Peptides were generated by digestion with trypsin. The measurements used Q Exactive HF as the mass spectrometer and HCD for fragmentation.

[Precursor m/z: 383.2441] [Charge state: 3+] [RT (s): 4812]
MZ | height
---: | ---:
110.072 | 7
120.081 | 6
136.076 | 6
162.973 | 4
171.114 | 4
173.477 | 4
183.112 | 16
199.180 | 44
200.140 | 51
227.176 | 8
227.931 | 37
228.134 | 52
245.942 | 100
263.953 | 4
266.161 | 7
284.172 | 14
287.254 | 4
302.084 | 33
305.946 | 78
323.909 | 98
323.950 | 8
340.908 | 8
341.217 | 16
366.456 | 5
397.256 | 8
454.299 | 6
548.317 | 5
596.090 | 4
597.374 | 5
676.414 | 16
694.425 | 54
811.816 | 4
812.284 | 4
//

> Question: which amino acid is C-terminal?
K (lysine).

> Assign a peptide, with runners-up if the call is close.
LLNLPTVLHK
Conf.: 0.99

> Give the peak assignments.
284.172 -> y2, 397.256 -> y3, 597.374 -> y5, 694.425 -> y6, 227.176 -> b2, 341.217 -> b3, 454.299 -> b4, 266.161 -> y2-H2O, 676.414 -> y6-H2O, 199.180 -> a2, 548.317 -> int(PTVLH), 110.072 -> imm(H)

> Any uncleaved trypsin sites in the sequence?
No missed sites.

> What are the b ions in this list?
b2, b3 and b4.

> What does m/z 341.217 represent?
You are looking at b3 at m/z 341.217, which corresponds to the first 3 residues (LLN), charge 1+.